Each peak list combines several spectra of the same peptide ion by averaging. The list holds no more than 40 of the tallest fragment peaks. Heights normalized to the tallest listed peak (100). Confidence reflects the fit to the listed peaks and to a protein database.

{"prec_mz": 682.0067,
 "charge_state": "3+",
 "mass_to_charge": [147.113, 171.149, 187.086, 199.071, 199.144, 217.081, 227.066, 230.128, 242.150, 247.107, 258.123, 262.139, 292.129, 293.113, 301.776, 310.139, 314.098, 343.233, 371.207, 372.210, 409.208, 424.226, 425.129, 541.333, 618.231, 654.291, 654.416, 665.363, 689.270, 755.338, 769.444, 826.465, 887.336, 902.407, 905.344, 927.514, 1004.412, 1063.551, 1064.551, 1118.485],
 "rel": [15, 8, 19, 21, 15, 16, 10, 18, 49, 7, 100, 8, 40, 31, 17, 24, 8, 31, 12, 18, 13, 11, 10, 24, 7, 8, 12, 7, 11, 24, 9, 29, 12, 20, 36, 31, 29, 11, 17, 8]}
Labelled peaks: 905.344 is b8; 927.514 is y9; 343.233 is y3; 1004.412 is b9; 826.465 is y8; 541.333 is y5; 147.113 is y1; 887.336 is b8-H2O; 654.416 is y6; 689.270 is b6; 769.444 is y7; 618.231 is b5
Match: AMYHDASEVLTGDLPTPVK [0.99]
Modifications: none; Formula: C90H142N22O30S; Share of listed intensity explained: 31%; Cleavages seen: 11 of 18; Protein's organism: Escherichia coli

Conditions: The sample was taken from Escherichia coli. Fragmentation used: HCD.